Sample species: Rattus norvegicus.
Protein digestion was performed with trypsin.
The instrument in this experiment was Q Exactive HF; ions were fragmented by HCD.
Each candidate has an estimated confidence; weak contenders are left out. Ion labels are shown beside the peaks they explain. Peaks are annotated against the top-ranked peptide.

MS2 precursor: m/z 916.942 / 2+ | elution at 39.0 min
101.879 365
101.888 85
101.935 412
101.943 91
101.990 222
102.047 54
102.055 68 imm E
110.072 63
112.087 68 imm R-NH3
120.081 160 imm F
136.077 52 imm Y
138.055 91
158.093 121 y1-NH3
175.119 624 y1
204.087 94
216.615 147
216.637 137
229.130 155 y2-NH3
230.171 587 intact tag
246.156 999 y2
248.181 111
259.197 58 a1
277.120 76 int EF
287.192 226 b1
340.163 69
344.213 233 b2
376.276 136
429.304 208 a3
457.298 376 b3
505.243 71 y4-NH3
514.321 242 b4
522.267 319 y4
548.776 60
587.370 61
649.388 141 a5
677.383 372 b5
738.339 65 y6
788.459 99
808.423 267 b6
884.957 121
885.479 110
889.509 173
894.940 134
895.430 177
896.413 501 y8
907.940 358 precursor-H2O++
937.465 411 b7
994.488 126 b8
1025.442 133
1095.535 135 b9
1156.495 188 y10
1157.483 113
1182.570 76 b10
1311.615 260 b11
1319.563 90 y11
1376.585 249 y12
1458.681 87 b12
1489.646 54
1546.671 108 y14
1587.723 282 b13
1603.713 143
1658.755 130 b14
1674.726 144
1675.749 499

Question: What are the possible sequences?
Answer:
- [TMT6plex]-GGLGYMEGTSEFEAR [confident]

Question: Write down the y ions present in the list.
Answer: y1, y2, y4, y6, y8, y10, y11, y12 and y14.

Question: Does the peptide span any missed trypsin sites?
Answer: No missed cleavages.

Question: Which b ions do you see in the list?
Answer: b1, b2, b3, b4, b5, b6, b7, b8, b9, b10, b11, b12, b13 and b14.

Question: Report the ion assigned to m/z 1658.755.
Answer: For m/z 1658.755, the assignment is b14: the first 14 residues (GGLGYMEGTSEFEA), charge 1+.